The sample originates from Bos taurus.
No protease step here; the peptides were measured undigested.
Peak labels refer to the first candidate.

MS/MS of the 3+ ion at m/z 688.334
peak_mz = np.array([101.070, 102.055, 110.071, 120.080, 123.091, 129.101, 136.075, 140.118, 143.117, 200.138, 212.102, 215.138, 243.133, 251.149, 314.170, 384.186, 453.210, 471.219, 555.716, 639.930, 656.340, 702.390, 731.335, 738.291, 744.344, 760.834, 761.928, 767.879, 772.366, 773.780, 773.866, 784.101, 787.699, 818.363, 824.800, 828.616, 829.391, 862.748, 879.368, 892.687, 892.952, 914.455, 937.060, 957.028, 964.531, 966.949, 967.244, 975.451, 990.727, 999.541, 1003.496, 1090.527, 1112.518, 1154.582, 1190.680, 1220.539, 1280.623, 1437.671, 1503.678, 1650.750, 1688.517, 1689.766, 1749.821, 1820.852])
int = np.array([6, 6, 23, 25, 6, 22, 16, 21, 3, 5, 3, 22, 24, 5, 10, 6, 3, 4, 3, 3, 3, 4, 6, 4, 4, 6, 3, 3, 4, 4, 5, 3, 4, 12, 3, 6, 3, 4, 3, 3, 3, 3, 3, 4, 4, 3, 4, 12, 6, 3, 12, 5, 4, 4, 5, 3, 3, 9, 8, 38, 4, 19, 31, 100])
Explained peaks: 384.19 = y(3), 471.22 = y(4), 731.34 = y(6), 818.36 = y(7), 1503.68 = y(12), 1650.75 = y(13), 1749.82 = y(14), 1820.85 = y(15), 975.45 = y(16)²⁺, 243.13 = b(2), 314.17 = b(3), 453.21 = y(4)-H2O, 215.14 = a(2), 102.06 = immonium E, 110.07 = immonium H, 120.08 = immonium F, 136.08 = immonium Y
Best hit: LEAVFLRDWDSPYSHDL
Conf.: firm, 99%
Mods: none
Monoisotopic mass: 2061.9796 Da
Matched intensity: 58%
Backbone bonds with an ion: 9 of 16
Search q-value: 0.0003
Protein match: 5'-3' exonuclease PLD3 (PLD3, Q2KJJ8)
Location: 460-476
Organism: Bos taurus
Residues whose order the peaks leave open: L6-D10, P12-Y13, H15-L17